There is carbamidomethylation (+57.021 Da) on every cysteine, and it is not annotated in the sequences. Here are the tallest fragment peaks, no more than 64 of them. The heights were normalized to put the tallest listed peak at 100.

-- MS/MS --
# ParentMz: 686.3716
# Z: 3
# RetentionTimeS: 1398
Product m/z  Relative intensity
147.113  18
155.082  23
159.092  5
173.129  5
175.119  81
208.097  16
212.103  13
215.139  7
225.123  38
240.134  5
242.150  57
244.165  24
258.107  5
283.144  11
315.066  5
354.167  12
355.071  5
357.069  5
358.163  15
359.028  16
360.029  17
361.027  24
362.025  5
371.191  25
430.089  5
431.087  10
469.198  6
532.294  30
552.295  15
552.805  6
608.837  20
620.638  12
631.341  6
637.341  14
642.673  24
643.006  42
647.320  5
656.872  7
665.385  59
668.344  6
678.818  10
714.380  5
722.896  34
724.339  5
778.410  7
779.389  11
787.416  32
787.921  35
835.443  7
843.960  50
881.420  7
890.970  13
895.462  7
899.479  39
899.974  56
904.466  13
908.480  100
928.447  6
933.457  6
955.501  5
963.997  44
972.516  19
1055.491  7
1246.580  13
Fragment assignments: 175.119: y1 +R | 532.294: y4 +NSR | 647.320: y5 +D | 904.466: y7 +EK | 552.295: y9(2+) +AK | 608.837: y10(2+) +L | 665.385: y11(2+) +L | 722.896: y12(2+) +D | 787.416: y13(2+) +E | 843.960: y14(2+) +L | 908.480: y15(2+) +E | 972.516: y16(2+) +Q | 242.150: b2 +IQ | 371.191: b3 +E | 656.872: y11-NH3(2+) | 714.380: y12-NH3(2+) | 778.410: y13-H2O(2+) | 835.443: y14-NH3(2+) | 899.479: y15-H2O(2+) | 899.974: y15-NH3(2+) | 963.997: y16-NH3(2+) | 225.123: b2-NH3 | 354.167: b3-NH3 | 258.107: int. QE | 358.163: int. LED | 787.921: y13(2+) isotope
Match: IQELEDLLAKEKDNSRR (99%)
PTMs: none
Elemental formula: C86H149N27O31
Precursor mass error: +0.8 ppm
Matched intensity: 66%
Bonds covered: 12 of 16
From protein: Lamin-B1 (LMNB1, P20700)
Taxon: Homo sapiens
Precursor neutral mass: 2056.093 Da
Order not shown by the fragments: A9-K10, E11-K12, N14-R16

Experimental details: Species sampled: Homo sapiens. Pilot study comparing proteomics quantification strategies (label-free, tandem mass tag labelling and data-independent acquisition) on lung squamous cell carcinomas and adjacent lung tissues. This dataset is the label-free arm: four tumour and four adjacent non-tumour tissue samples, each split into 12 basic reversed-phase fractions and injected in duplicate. Conditions of this sample: material: lung tissue; clinical group: lung squamous cell carcinoma tumor; method: label-free LC-MS/MS, Q Exactive, basic reversed-phase fractionation; fraction: bRPLC fraction 07. Cleavage enzyme: trypsin. How were the ions fragmented? By HCD.